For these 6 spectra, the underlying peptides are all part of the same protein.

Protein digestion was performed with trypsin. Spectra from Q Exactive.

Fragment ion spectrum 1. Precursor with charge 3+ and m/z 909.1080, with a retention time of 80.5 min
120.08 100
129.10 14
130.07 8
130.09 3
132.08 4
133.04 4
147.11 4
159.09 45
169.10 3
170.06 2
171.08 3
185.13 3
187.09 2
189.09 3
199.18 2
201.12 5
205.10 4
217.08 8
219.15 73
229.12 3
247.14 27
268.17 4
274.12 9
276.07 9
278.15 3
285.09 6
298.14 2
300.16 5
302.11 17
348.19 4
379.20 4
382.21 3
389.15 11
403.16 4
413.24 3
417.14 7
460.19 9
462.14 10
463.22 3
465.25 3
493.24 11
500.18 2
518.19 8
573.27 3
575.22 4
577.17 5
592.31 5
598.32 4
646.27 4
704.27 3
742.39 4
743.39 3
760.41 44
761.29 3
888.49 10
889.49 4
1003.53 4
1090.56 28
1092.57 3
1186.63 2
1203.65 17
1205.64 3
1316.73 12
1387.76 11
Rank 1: FVTDWDWC[Carbamidomethyl]DLALISDKPAVNTMK (prob. 0.99)
Fragment annotation:
120.08 100 immonium F
129.10 14 y1-H2O
130.07 8 n/a
130.09 3 y1-NH3
132.08 4 n/a
133.04 4 immonium C(cam)
147.11 4 y1
159.09 45 immonium W
169.10 3 int. PA
170.06 2 n/a
171.08 3 n/a
185.13 3 int. LA
187.09 2 n/a
189.09 3 int. TD-CO
199.18 2 n/a
201.12 5 int. VT
205.10 4 n/a
217.08 8 int. TD
219.15 73 a2
229.12 3 int. DL
247.14 27 b2
268.17 4 int. PAV
274.12 9 int. DW-CO
276.07 9 int. C[Carbamidomethyl]D
278.15 3 y2
285.09 6 n/a
298.14 2 n/a
300.16 5 int. DLA
302.11 17 int. DW
348.19 4 b3
379.20 4 y3
382.21 3 int. PAVN
389.15 11 int. C[Carbamidomethyl]DL
403.16 4 int. TDW
413.24 3 int. DLAL
417.14 7 int. DWD
460.19 9 int. C[Carbamidomethyl]DLA
462.14 10 int. DWC[Carbamidomethyl]
463.22 3 b4
465.25 3 n/a
493.24 11 y4
500.18 2 n/a
518.19 8 int. TDWD
573.27 3 n/a
575.22 4 n/a
577.17 5 int. DWC[Carbamidomethyl]D
592.31 5 y5
598.32 4 n/a
646.27 4 n/a
704.27 3 n/a
742.39 4 y7-H2O
743.39 3 y7-NH3
760.41 44 y7
761.29 3 n/a
888.49 10 y8
889.49 4 n/a
1003.53 4 y9
1090.56 28 y10
1092.57 3 n/a
1186.63 2 y11-NH3
1203.65 17 y11
1205.64 3 n/a
1316.73 12 y12
1387.76 11 y13

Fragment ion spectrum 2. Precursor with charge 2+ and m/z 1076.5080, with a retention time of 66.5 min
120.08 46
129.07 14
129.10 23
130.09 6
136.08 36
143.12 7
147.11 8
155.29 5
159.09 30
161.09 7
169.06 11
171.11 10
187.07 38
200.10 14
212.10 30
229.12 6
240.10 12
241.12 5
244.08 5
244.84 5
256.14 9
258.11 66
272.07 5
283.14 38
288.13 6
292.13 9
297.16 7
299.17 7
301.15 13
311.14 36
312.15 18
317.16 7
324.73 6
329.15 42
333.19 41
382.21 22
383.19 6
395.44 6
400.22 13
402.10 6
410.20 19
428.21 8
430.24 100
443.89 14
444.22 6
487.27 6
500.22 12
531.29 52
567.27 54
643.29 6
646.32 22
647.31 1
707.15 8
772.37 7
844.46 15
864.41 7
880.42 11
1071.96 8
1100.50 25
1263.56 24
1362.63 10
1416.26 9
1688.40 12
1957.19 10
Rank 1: EGAAVGGTFVYGYAYDTPWK (prob. 0.99)
Fragment annotation:
120.08 46 immonium F
129.07 14 int. GA
129.10 23 y1-H2O
130.09 6 y1-NH3
136.08 36 immonium Y
143.12 7 int. AV-CO
147.11 8 y1
155.29 5 n/a
159.09 30 immonium W
161.09 7 n/a
169.06 11 b2-H2O
171.11 10 int. AV
187.07 38 b2
200.10 14 int. GAA
212.10 30 n/a
229.12 6 n/a
240.10 12 b3-H2O
241.12 5 n/a
244.08 5 n/a
244.84 5 n/a
256.14 9 n/a
258.11 66 b3
272.07 5 n/a
283.14 38 n/a
288.13 6 n/a
292.13 9 int. GYA
297.16 7 n/a
299.17 7 n/a
301.15 13 a4
311.14 36 b4-H2O
312.15 18 n/a
317.16 7 n/a
324.73 6 n/a
329.15 42 b4
333.19 41 y2
382.21 22 n/a
383.19 6 n/a
395.44 6 n/a
400.22 13 a5
402.10 6 n/a
410.20 19 b5-H2O
428.21 8 b5
430.24 100 y3
443.89 14 n/a
444.22 6 n/a
487.27 6 n/a
500.22 12 int. DTPW
531.29 52 y4
567.27 54 n/a
643.29 6 n/a
646.32 22 y5
647.31 1 n/a
707.15 8 n/a
772.37 7 b9-H2O
844.46 15 n/a
864.41 7 n/a
880.42 11 y7
1071.96 8 n/a
1100.50 25 y9
1263.56 24 n/a
1362.63 10 y11
1416.26 9 n/a
1688.40 12 n/a
1957.19 10 n/a

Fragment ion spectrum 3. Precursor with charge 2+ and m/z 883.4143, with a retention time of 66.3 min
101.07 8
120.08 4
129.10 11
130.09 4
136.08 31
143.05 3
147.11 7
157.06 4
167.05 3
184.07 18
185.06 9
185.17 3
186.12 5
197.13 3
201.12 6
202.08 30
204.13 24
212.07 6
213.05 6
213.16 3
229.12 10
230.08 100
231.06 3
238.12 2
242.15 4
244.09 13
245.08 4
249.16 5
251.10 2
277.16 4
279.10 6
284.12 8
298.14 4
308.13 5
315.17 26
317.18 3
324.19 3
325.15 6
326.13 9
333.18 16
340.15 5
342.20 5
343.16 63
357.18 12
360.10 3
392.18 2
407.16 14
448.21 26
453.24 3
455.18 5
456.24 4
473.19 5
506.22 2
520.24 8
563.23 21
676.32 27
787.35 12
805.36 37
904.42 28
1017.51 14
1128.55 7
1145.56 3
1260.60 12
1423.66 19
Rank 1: NDIYDQLVELDDEGK (prob. 0.99)
Fragment annotation:
101.07 8 immonium Q
120.08 4 n/a
129.10 11 y1-H2O
130.09 4 y1-NH3
136.08 31 immonium Y
143.05 3 n/a
147.11 7 y1
157.06 4 n/a
167.05 3 n/a
184.07 18 n/a
185.06 9 n/a
185.17 3 int. LV-CO
186.12 5 y2-H2O
197.13 3 n/a
201.12 6 int. DI-CO
202.08 30 a2
204.13 24 y2
212.07 6 b2-H2O
213.05 6 b2-NH3
213.16 3 int. LV
229.12 10 int. DI
230.08 100 b2
231.06 3 int. DD
238.12 2 n/a
242.15 4 int. QL
244.09 13 int. DQ
245.08 4 int. DE
249.16 5 int. IY-CO
251.10 2 int. YD-CO
277.16 4 int. IY
279.10 6 int. YD
284.12 8 n/a
298.14 4 n/a
308.13 5 n/a
315.17 26 a3
317.18 3 n/a
324.19 3 int. LVE-H2O
325.15 6 b3-H2O
326.13 9 b3-NH3
333.18 16 y3
340.15 5 n/a
342.20 5 int. LVE
343.16 63 b3
357.18 12 int. DQL
360.10 3 int. DDE
392.18 2 int. DIY
407.16 14 int. YDQ
448.21 26 y4
453.24 3 n/a
455.18 5 n/a
456.24 4 int. DQLV
473.19 5 int. ELDD
506.22 2 b4
520.24 8 int. IYDQ
563.23 21 y5
676.32 27 y6
787.35 12 y7-H2O
805.36 37 y7
904.42 28 y8
1017.51 14 y9
1128.55 7 y10-NH3
1145.56 3 y10
1260.60 12 y11
1423.66 19 y12

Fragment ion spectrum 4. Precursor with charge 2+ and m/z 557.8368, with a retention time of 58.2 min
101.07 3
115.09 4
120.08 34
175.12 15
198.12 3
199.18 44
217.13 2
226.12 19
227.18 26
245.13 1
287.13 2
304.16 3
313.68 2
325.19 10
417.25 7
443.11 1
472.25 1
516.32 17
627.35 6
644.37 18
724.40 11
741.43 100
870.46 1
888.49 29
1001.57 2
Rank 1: LLFPQVIER (prob. 0.99)
Fragment annotation:
101.07 3 immonium Q
115.09 4 n/a
120.08 34 immonium F
175.12 15 y1
198.12 3 int. PQ-CO
199.18 44 a2
217.13 2 int. FP-CO
226.12 19 int. PQ
227.18 26 b2
245.13 1 int. FP
287.13 2 y2-NH3
304.16 3 y2
313.68 2 y5-H2O++
325.19 10 int. PQV
417.25 7 y3
443.11 1 n/a
472.25 1 int. FPQV
516.32 17 y4
627.35 6 y5-NH3
644.37 18 y5
724.40 11 y6-NH3
741.43 100 y6
870.46 1 n/a
888.49 29 y7
1001.57 2 n/a

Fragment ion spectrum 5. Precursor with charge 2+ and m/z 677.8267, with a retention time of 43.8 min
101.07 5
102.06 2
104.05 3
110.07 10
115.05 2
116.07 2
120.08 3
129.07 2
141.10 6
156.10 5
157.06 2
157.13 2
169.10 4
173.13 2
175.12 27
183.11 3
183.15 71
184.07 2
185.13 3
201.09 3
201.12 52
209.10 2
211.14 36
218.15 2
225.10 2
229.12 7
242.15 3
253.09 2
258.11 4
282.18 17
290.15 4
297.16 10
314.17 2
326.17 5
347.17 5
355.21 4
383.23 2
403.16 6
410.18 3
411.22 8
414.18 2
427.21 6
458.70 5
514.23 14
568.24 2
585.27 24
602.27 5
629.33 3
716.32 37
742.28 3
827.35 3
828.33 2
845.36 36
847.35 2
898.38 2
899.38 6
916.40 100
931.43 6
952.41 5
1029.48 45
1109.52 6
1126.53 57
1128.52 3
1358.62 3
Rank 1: DIPLAEMASHDR (prob. 0.99)
Fragment annotation:
101.07 5 n/a
102.06 2 immonium E
104.05 3 immonium M
110.07 10 immonium H
115.05 2 n/a
116.07 2 n/a
120.08 3 n/a
129.07 2 n/a
141.10 6 n/a
156.10 5 n/a
157.06 2 n/a
157.13 2 int. LA-CO
169.10 4 n/a
173.13 2 n/a
175.12 27 y1
183.11 3 n/a
183.15 71 int. IP-CO
184.07 2 n/a
185.13 3 int. LA
201.09 3 int. AE
201.12 52 a2
209.10 2 n/a
211.14 36 int. IP
218.15 2 n/a
225.10 2 int. SH
229.12 7 b2
242.15 3 n/a
253.09 2 int. HD
258.11 4 n/a
282.18 17 int. PLA
290.15 4 y2
297.16 10 n/a
314.17 2 int. LAE
326.17 5 b3
347.17 5 n/a
355.21 4 n/a
383.23 2 n/a
403.16 6 n/a
410.18 3 y3-NH3
411.22 8 int. PLAE
414.18 2 y7-H2O++
427.21 6 y3
458.70 5 y8++
514.23 14 y4
568.24 2 y5-NH3
585.27 24 y5
602.27 5 n/a
629.33 3 n/a
716.32 37 y6
742.28 3 n/a
827.35 3 y7-H2O
828.33 2 y7-NH3
845.36 36 y7
847.35 2 n/a
898.38 2 y8-H2O
899.38 6 y8-NH3
916.40 100 y8
931.43 6 n/a
952.41 5 n/a
1029.48 45 y9
1109.52 6 n/a
1126.53 57 y10
1128.52 3 n/a
1358.62 3 n/a
Probably mixed in: NSLQEVPAQMSELSC[Carbamidomethyl]HAK/3 at m/z 676.99, with 218.15 [y2], 355.21 [y3], 602.27 [y5], 931.43 [y8], 1358.62 [y12]

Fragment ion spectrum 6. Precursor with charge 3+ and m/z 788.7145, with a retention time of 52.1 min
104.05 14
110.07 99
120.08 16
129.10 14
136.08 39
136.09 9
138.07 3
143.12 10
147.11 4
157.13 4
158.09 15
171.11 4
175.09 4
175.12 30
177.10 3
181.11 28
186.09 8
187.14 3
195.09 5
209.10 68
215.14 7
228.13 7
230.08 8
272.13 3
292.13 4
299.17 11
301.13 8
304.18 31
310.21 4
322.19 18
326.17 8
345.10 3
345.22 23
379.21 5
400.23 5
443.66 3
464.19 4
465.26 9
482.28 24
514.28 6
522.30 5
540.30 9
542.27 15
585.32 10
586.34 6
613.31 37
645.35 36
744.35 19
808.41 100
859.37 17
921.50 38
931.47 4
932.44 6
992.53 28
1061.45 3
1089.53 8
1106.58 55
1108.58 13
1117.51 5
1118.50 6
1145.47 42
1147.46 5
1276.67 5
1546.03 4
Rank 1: HAIGYAMDNDGINAIYYHGLR (prob. 0.99)
Fragment annotation:
104.05 14 immonium M
110.07 99 immonium H
120.08 16 n/a
129.10 14 n/a
136.08 39 immonium Y
136.09 9 n/a
138.07 3 n/a
143.12 10 int. IG-CO
147.11 4 n/a
157.13 4 n/a
158.09 15 y1-NH3
171.11 4 int. IG
175.09 4 n/a
175.12 30 y1
177.10 3 n/a
181.11 28 a2
186.09 8 int. NA
187.14 3 n/a
195.09 5 int. HG
209.10 68 b2
215.14 7 n/a
228.13 7 int. IN
230.08 8 int. DN
272.13 3 n/a
292.13 4 int. GYA
299.17 11 int. INA
301.13 8 int. YH
304.18 31 b3-H2O
310.21 4 n/a
322.19 18 b3
326.17 8 n/a
345.10 3 int. DND
345.22 23 y3
379.21 5 b4
400.23 5 n/a
443.66 3 n/a
464.19 4 int. YYH
465.26 9 y4-NH3
482.28 24 y4
514.28 6 a5
522.30 5 n/a
540.30 9 n/a
542.27 15 b5
585.32 10 a6
586.34 6 n/a
613.31 37 b6
645.35 36 y5
744.35 19 b7
808.41 100 y6
859.37 17 b8
921.50 38 y7
931.47 4 n/a
932.44 6 n/a
992.53 28 y8
1061.45 3 n/a
1089.53 8 n/a
1106.58 55 y9
1108.58 13 n/a
1117.51 5 n/a
1118.50 6 n/a
1145.47 42 b11
1147.46 5 n/a
1276.67 5 y11
1546.03 4 n/a

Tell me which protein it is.
Solute-binding protein family 5 domain-containing protein (HMPREF9195_01701, A0AA87NNS8, Treponema medium).

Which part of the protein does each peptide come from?
LLFPQVIER (42-50), EGAAVGGTFVYGYAYDTPWK (51-70), DIPLAEMASHDR (218-229), NDIYDQLVELDDEGK (295-309), HAIGYAMDNDGINAIYYHGLR (368-388), FVTDWDWCDLALISDKPAVNTMK (591-613).

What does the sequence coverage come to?
100 out of 613 residues (16%).